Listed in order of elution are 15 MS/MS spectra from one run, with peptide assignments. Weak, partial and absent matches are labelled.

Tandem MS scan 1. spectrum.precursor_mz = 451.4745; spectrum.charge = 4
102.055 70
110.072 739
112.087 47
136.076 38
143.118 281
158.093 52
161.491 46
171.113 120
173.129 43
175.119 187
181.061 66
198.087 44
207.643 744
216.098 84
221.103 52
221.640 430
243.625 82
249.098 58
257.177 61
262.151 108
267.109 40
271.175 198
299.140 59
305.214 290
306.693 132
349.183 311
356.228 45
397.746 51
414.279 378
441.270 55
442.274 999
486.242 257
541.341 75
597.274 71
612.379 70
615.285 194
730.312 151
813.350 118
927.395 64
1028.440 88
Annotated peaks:
- y1, 175.119
- y2, 262.151
- y3, 349.183
- y4, 486.242
- y4^2, 243.625
- y5, 615.285
- y6, 730.312
- b1, 442.274
- b1^2, 221.640
- b2, 541.341
- b2^2, 271.175
- b3, 612.379
- b3^2, 306.693
- b4^2, 356.228
- y1-NH3, 158.093
- y5-H2O, 597.274
- y5-H2O^2, 299.140
- y7-CH4SO, 813.350
- y8-CH4SO, 927.395
- y9-CH4SO, 1028.440
- b5-H2O^2, 397.746
- a1, 414.279
- int(VA-CO), 143.118
- int(VA), 171.113
- int(TN-H2O), 198.087
- int(TN), 216.098
- int(EH-H2O), 249.098
- int(EH), 267.109
- immonium E, 102.055
- immonium H, 110.072
- immonium R-NH3, 112.087
- tag ion, 305.214
Assignment: [TMTpro]-HVAVTNM[Oxidation]N[Deamidated]EHSSR (confident, 98%)
Mods: a TMTpro tag on the N-terminus, oxidation on M7 and deamidation on N8
Theoretical neutral mass: 1801.8702 Da
Precursor error: -0.7 ppm
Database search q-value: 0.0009

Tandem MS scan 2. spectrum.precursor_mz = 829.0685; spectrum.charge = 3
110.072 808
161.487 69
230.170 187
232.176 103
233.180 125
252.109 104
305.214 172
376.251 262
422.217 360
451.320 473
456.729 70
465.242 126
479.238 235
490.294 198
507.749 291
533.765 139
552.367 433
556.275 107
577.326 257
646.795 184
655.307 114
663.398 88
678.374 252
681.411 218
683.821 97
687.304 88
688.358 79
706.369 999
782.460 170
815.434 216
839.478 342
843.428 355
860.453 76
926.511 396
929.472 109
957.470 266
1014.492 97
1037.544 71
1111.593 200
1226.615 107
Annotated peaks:
- y1, 451.320
- y2, 552.367
- y3, 681.411
- y4, 782.460
- y5, 839.478
- y6, 926.511
- y8, 1111.593
- y9, 1226.615
- b1, 376.251
- b2, 490.294
- b3, 577.326
- b4, 706.369
- b5, 843.428
- b5^2, 422.217
- b6, 957.470
- b6^2, 479.238
- b7, 1014.492
- b7^2, 507.749
- b8^2, 556.275
- b10^2, 687.304
- y3-H2O, 663.398
- y7-NH3, 1037.544
- b4-H2O, 688.358
- a4, 678.374
- a5, 815.434
- a6, 929.472
- int(HN), 252.109
- immonium H, 110.072
- tag ion, 305.214
Assignment: [TMTpro]-ANSEHNGPM[Oxidation]DGQSGTETK[TMTpro] via the M+1 peak (confident, 99%)
Mods: a TMTpro tag on the N-terminus, oxidation on M9 and a TMTpro tag on K18
Theoretical neutral mass: 2483.1844 Da
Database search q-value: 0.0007
Species: Homo sapiens

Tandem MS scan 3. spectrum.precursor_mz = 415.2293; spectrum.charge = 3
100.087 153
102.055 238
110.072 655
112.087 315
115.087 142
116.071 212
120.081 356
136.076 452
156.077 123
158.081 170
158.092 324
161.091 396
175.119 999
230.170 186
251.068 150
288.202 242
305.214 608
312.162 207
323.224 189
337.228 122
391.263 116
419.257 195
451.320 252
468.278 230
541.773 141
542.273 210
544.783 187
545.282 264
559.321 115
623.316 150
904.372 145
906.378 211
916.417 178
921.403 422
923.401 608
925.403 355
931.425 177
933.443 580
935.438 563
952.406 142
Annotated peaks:
- y1, 175.119
- y2, 288.202
- y5, 559.321
- b1, 468.278
- y1-NH3, 158.092
- immonium E, 102.055
- immonium R-NH3, 112.087
- immonium Y, 136.076
- tag ion, 305.214
Assignment: [TMTpro]-YSEAAELR via the M+1 peak (fairly confident, 90%)
Mods: a TMTpro tag on the N-terminus
Theoretical neutral mass: 1241.6577 Da
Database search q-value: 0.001
Species: Homo sapiens

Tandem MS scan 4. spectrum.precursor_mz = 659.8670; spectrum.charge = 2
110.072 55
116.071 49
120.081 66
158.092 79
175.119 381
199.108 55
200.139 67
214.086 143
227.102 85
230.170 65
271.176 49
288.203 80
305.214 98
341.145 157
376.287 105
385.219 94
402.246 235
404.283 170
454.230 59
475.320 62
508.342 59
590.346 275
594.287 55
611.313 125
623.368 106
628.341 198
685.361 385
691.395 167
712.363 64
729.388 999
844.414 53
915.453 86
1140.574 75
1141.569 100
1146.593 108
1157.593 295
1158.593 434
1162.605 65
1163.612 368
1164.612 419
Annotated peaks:
- y1, 175.119
- y2, 288.203
- y3, 402.246
- y5, 628.341
- y6, 729.388
- y7, 844.414
- y8, 915.453
- b1, 404.283
- b2, 475.320
- b3, 590.346
- b4, 691.395
- y1-NH3, 158.092
- y2-NH3, 271.176
- y3-NH3, 385.219
- y5-NH3, 611.313
- y6-NH3, 712.363
- a1, 376.287
- int(TP), 199.108
- int(PE), 227.102
- int(PEN), 341.145
- int(PENL), 454.230
- tag ion, 305.214
Assignment: [TMTpro]-VADTPENLR (confident, 99%)
Mods: a TMTpro tag on the N-terminus
Theoretical neutral mass: 1317.7213 Da
Precursor error: -1.4 ppm
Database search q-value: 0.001
Specificity: one end was not made by the enzyme

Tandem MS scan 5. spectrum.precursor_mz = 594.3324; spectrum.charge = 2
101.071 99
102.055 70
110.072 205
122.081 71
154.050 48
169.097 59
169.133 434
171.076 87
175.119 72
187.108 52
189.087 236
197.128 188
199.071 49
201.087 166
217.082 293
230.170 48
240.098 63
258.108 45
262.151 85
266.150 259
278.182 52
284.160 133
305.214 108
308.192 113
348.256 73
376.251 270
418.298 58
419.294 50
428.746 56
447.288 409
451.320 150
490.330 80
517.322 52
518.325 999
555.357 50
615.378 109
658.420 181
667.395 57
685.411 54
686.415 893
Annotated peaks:
- b1, 376.251
- b2, 447.288
- b3, 518.325
- b4, 615.378
- b5, 686.415
- y2-H2O, 201.087
- a1, 348.256
- a2, 419.294
- a3, 490.330
- a5, 658.420
- int(AP), 169.097
- int(PV-CO), 169.133
- int(VS), 187.108
- int(SE-CO), 189.087
- int(PV), 197.128
- int(SE-H2O), 199.071
- int(SE), 217.082
- int(PAP), 266.150
- int(PVS), 284.160
- immonium E, 102.055
- tag ion, 305.214
Assignment: [TMTpro]-AAAPAPVSEA (confident, 98%)
Mods: a TMTpro tag on the N-terminus
Theoretical neutral mass: 1186.6518 Da
Precursor error: -1.3 ppm
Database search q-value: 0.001
Species: Homo sapiens
Specificity: one end was not made by the enzyme

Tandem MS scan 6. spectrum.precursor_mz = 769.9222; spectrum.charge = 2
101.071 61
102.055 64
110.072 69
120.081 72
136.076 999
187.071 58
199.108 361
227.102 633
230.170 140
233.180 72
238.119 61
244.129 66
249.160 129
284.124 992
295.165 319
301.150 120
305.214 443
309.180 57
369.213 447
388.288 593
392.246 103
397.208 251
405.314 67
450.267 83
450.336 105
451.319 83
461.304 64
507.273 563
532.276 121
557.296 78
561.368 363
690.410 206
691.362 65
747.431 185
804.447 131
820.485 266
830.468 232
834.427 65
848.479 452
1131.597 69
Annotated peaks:
- y2, 295.165
- y6, 691.362
- b2, 561.368
- b3, 690.410
- b4, 747.431
- b5, 848.479
- b8, 1131.597
- b5-H2O, 830.468
- b8-H2O^2, 557.296
- a1, 405.314
- a5, 820.485
- int(PEG), 284.124
- int(PEGL), 397.208
- immonium Q, 101.071
- immonium E, 102.055
- immonium Y, 136.076
- tag ion, 305.214
Assignment: K[TMTpro]QEGTPEGLYL (fairly confident, 85%)
Mods: a TMTpro tag on K1
Theoretical neutral mass: 1537.8313 Da
Precursor error: -0.9 ppm
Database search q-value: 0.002
Species: Homo sapiens

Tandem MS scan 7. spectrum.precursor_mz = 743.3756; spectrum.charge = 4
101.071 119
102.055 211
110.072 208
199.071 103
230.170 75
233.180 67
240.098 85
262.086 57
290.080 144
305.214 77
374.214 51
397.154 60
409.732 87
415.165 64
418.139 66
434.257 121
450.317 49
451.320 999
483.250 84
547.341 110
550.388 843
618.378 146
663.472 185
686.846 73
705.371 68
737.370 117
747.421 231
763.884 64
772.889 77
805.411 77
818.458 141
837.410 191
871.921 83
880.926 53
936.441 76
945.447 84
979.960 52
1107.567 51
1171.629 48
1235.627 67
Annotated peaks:
- y1, 451.320
- y2, 550.388
- y3, 663.472
- b1, 434.257
- b2, 547.341
- b3, 618.378
- b4, 747.421
- b5, 818.458
- b8, 1107.567
- b9, 1235.627
- b10^2, 686.846
- b11^2, 737.370
- b12^2, 772.889
- b13^2, 837.410
- b14^2, 880.926
- b15^2, 945.447
- b9-CH4SO, 1171.629
- b12-H2O^2, 763.884
- b14-H2O^2, 871.921
- b15-H2O^2, 936.441
- int(EC[Carbamidomethyl]-CO), 262.086
- int(EC[Carbamidomethyl]), 290.080
- int(C[Carbamidomethyl]EQ), 418.139
- immonium Q, 101.071
- immonium E, 102.055
- immonium H, 110.072
- tag ion, 305.214
Assignment: [TMTpro]-ELAEAM[Oxidation]AAQHTAESEC[Carbamidomethyl]EQLVK[TMTpro] via the M+1 peak (confident, 98%)
Mods: a TMTpro tag on the N-terminus, oxidation on M6, carbamidomethylation on C16 and a TMTpro tag on K21
Theoretical neutral mass: 2968.4767 Da
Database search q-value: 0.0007
Species: Homo sapiens

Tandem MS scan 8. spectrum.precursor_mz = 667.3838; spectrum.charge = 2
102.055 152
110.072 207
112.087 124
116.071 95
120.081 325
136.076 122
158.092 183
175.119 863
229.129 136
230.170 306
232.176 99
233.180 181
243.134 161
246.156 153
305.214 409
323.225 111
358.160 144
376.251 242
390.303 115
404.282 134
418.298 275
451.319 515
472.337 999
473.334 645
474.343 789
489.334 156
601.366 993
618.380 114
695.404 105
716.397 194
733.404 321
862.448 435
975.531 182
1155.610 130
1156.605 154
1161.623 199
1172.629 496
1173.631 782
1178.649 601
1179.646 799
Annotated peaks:
- y1, 175.119
- y2, 246.156
- y5, 601.366
- y6, 716.397
- b1, 376.251
- b2, 489.334
- b3, 618.380
- b4, 733.404
- b5, 862.448
- b6, 975.531
- y1-NH3, 158.092
- y2-NH3, 229.129
- int(IEN[Deamidated]), 358.160
- immonium E, 102.055
- immonium R-NH3, 112.087
- tag ion, 305.214
Assignment: [TMTpro]-AIEN[Deamidated]ELLAR (confident, 99%)
Mods: a TMTpro tag on the N-terminus and deamidation on N4
Theoretical neutral mass: 1332.7574 Da
Precursor error: -3.2 ppm
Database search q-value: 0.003
Species: Homo sapiens

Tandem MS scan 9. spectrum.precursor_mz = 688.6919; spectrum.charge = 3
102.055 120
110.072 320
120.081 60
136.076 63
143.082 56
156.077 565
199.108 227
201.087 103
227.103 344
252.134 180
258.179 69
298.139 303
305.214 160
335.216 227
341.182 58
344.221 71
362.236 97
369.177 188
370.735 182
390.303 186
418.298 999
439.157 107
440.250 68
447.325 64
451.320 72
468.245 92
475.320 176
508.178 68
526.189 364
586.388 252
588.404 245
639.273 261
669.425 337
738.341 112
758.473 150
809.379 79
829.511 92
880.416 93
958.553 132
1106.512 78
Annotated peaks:
- y1, 156.077
- y4, 439.157
- y5, 526.189
- y6, 639.273
- y7, 738.341
- y8, 809.379
- y9, 880.416
- y11, 1106.512
- b1, 418.298
- b3, 586.388
- b5, 758.473
- b6, 829.511
- b7, 958.553
- y5-H2O, 508.178
- b4-H2O, 669.425
- a1, 390.303
- int(AA), 143.082
- int(EP-CO), 199.108
- int(AE), 201.087
- int(EP), 227.103
- int(AEP), 298.139
- int(PATA), 341.182
- int(AAEP), 369.177
- int(PEAAV), 468.245
- immonium E, 102.055
- immonium H, 110.072
- tag ion, 305.214
Assignment: [TMTpro]-LPATAAEPEAAVISN[Ammonia-loss]GEH (leaning, 70%)

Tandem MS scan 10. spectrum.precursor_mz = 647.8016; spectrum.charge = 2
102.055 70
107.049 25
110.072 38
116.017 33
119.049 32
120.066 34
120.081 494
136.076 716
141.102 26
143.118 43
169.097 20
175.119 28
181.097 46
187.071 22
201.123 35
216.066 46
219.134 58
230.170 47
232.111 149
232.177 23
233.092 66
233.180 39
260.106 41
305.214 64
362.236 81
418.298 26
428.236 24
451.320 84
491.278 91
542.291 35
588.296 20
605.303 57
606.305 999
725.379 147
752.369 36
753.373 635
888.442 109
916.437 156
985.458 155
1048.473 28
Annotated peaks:
- y1, 120.066
- y2, 219.134
- b1, 362.236
- b2, 491.278
- b3, 606.305
- b4, 753.373
- b5, 916.437
- y1-H2O, 102.055
- y2-H2O, 201.123
- b3-H2O, 588.296
- a4, 725.379
- a5, 888.442
- int(C[Carbamidomethyl]V-CO), 232.111
- int(C[Carbamidomethyl]V), 260.106
- immonium F, 120.081
- immonium Y, 136.076
- tag ion, 305.214
Assignment: [TMTpro]-GEDFYC[Carbamidomethyl]VT (confident, 99%)
Mods: a TMTpro tag on the N-terminus and carbamidomethylation on C6
Theoretical neutral mass: 1293.5872 Da
Precursor error: +1.1 ppm
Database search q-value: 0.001
Species: Homo sapiens
Specificity: one end was not made by the enzyme

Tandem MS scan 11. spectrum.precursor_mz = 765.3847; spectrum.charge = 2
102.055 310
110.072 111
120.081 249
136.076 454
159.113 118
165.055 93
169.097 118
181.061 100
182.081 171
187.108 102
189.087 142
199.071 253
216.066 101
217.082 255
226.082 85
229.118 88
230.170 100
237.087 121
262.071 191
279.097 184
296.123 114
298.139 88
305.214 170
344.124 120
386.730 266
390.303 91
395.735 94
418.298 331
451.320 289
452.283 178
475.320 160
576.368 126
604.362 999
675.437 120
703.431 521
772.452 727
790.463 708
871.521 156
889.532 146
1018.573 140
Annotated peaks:
- y1, 182.081
- y2, 296.123
- b1, 418.298
- b2, 475.320
- b3, 604.362
- b4, 703.431
- b5, 790.463
- b6, 889.532
- b7, 1018.573
- y2-NH3, 279.097
- b5-H2O, 772.452
- b6-H2O, 871.521
- a1, 390.303
- a3, 576.368
- a4, 675.437
- int(VS-CO), 159.113
- int(VS-H2O), 169.097
- int(VS), 187.108
- int(ES-CO), 189.087
- int(ES-H2O), 199.071
- int(ES), 217.082
- int(EV), 229.118
- immonium E, 102.055
- immonium Y, 136.076
- tag ion, 305.214
Assignment: [TMTpro]-LGEVSVESENY (confident, 99%)
Mods: a TMTpro tag on the N-terminus
Theoretical neutral mass: 1528.7582 Da
Precursor error: -2.2 ppm
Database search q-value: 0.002
Species: Homo sapiens
Specificity: one end was not made by the enzyme

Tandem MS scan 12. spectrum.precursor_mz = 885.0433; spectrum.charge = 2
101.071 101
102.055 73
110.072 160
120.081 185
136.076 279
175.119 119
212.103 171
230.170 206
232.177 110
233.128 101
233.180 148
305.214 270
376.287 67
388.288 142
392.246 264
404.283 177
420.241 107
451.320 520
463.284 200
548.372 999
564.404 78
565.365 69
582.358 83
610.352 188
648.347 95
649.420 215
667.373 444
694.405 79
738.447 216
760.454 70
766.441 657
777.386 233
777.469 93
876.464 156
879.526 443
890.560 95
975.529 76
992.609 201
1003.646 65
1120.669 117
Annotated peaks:
- y1, 451.320
- y2, 548.372
- y3, 649.420
- y5, 890.560
- y6, 1003.646
- b1, 392.246
- b2, 463.284
- b3, 610.352
- b4, 667.373
- b5, 766.441
- b6, 879.526
- b7, 992.609
- b8, 1120.669
- y4-NH3, 760.454
- a3, 582.358
- a5, 738.447
- immonium Q, 101.071
- immonium F, 120.081
- tag ion, 305.214
Assignment: [TMTpro]-SAFGVILQTPK[TMTpro] (confident, 99%)
Mods: a TMTpro tag on the N-terminus and a TMTpro tag on K11
Theoretical neutral mass: 1768.0744 Da
Precursor error: -1.3 ppm
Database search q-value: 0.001
Species: Homo sapiens
Specificity: one end was not made by the enzyme

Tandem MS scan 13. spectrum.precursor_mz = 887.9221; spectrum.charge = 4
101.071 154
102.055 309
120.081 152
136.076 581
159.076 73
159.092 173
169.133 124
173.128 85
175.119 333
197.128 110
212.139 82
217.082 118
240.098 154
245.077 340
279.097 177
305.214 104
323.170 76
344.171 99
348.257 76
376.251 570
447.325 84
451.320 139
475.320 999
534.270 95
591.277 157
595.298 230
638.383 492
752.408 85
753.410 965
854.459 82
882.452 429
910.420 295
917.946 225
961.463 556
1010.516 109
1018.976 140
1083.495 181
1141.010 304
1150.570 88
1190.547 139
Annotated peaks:
- y1, 175.119
- y4, 595.298
- y6, 910.420
- y8^2, 591.277
- y14^2, 917.946
- y15^2, 961.463
- y16^2, 1018.976
- y17^2, 1083.495
- y18^2, 1141.010
- y19^2, 1190.547
- b1, 376.251
- b2, 475.320
- b3, 638.383
- b4, 753.410
- b5, 882.452
- b6, 1010.516
- y2-NH3, 344.171
- b8-H2O, 1150.570
- a1, 348.257
- a2, 447.325
- a5, 854.459
- int(GT), 159.076
- int(PV-CO), 169.133
- int(PV), 197.128
- int(DE-CO), 217.082
- int(DE), 245.077
- int(YD), 279.097
- immonium Q, 101.071
- immonium E, 102.055
- immonium Y, 136.076
- immonium W, 159.092
- tag ion, 305.214
Assignment: [TMTpro]-AVYDEQGTVDEDSPVLTQDRDWEAYWR via the M+1 peak (confident, 99%)
Mods: a TMTpro tag on the N-terminus
Theoretical neutral mass: 3546.6500 Da
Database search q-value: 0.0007
Species: Homo sapiens

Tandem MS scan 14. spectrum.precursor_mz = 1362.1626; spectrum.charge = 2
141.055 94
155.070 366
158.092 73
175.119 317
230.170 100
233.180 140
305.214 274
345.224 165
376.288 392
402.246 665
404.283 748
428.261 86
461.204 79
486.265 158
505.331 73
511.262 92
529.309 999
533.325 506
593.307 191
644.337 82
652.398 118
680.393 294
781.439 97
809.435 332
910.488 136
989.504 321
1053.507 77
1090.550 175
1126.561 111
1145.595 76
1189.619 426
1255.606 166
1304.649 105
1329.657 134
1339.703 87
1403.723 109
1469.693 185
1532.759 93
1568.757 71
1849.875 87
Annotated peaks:
- y1, 175.119
- y3, 345.224
- y5, 593.307
- y9, 1053.507
- b1, 404.283
- b2, 533.325
- b3, 680.393
- b4, 809.435
- b5, 910.488
- b7, 1126.561
- b8, 1255.606
- b10, 1469.693
- b11, 1568.757
- y1-NH3, 158.092
- y4-CH4SO, 428.261
- y5-CH4SO, 529.309
- y6-CH4SO, 644.337
- y9-CH4SO, 989.504
- y10-CH4SO, 1090.550
- y11-CH4SO, 1189.619
- y12-CH4SO, 1304.649
- y13-CH4SO, 1403.723
- y14-CH4SO, 1532.759
- y17-CH4SO, 1849.875
- a1, 376.288
- a2, 505.331
- a3, 652.398
- a4, 781.439
- parent-CH4SO^2, 1329.657
- int(PTFD), 461.204
- tag ion, 305.214
Assignment: [TMTpro]-VEFETSEEVDVTPTFDTM[Oxidation]GLR via the M+1 peak (confident, 99%)
Mods: a TMTpro tag on the N-terminus and oxidation on M18
Theoretical neutral mass: 2721.3016 Da
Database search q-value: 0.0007
Species: Homo sapiens

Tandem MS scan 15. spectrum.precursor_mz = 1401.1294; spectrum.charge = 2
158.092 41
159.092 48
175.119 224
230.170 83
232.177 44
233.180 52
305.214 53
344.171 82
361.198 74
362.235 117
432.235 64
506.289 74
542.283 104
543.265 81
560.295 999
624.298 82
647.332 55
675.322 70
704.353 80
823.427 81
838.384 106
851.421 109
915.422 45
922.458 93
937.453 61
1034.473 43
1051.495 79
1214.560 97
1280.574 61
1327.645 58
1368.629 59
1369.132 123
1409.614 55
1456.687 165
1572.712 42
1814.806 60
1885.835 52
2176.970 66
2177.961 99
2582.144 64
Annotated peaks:
- y1, 175.119
- y2, 361.198
- y3, 432.235
- y4, 560.295
- y5, 675.322
- y6, 838.384
- y7, 937.453
- y8, 1051.495
- y9, 1214.560
- y10, 1327.645
- y11, 1456.687
- y15, 1814.806
- y16, 1885.835
- y19, 2176.970
- b1, 362.235
- b3, 624.298
- b6, 915.422
- y1-NH3, 158.092
- y2-NH3, 344.171
- y4-H2O, 542.283
- y4-NH3, 543.265
- y8-NH3, 1034.473
- b4-CH4SO, 647.332
- b5-CH4SO, 704.353
- b6-CH4SO, 851.421
- b7-CH4SO, 922.458
- b11-CH4SO, 1280.574
- b12-CH4SO, 1409.614
- parent-CH4SO^2, 1368.629
- immonium W, 159.092
- tag ion, 305.214
- parent-CH4SO^2 13C, 1369.132
- y19 13C, 2177.961
Assignment: [TMTpro]-GM[Oxidation]DSGFAGGEDEIYNVYDQAWR via the M+1 peak (confident, 99%)
Mods: a TMTpro tag on the N-terminus and oxidation on M2
Theoretical neutral mass: 2799.2407 Da
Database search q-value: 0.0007
Species: Homo sapiens

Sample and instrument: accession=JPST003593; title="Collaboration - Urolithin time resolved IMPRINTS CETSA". Source species: Homo sapiens. Time-resolved IMPRINTS-CETSA was used to profile changes in protein thermal stability and abundance in HEK293 cells treated with urolithin. Cells from three biological replicates treated with DMSO or urolithin for 30 min, 2 h, 6 h and 12 h were heated and multiplexed with TMT16 labels, and each multiplex was fractionated before LC-MS. HEK293 cells treated, heat-challenged (IMPRINTS-CETSA), soluble proteins digested, TMT16-labelled, pooled and fractionated offline; fractions analysed by LC-MS/MS on a Q Exactive. Sample details: strain: HEK293; material: cells; fraction: 2. Cleaved with trypsin. Measured on Q Exactive (HCD).